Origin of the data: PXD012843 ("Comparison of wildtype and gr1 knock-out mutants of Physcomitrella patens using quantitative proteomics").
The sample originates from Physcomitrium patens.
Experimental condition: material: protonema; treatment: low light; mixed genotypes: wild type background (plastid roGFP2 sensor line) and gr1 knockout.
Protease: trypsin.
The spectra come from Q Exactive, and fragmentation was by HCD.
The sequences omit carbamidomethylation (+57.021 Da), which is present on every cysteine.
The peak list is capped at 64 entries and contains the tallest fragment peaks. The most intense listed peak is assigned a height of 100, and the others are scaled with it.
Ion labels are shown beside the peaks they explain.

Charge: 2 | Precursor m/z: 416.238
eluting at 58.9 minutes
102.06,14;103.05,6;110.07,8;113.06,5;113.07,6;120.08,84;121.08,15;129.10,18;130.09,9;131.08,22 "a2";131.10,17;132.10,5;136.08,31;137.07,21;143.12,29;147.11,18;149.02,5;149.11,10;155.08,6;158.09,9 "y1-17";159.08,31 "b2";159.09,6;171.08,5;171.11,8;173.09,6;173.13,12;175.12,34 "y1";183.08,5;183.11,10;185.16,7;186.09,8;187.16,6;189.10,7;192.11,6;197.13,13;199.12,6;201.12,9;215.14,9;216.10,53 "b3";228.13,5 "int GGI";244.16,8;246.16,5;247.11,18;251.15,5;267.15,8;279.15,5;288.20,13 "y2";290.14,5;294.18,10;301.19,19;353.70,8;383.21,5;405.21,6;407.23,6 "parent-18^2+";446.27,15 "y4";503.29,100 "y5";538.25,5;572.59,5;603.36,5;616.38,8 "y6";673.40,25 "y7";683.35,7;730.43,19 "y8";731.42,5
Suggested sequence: TGGIGASLR
Posterior probability: 99%
Formula: C34H62N12O12; Calculated monoisotopic mass: 830.4610 Da; Matched intensity: 38%; Backbone bonds with an ion: 7 of 8; Precursor neutral mass: 830.461 Da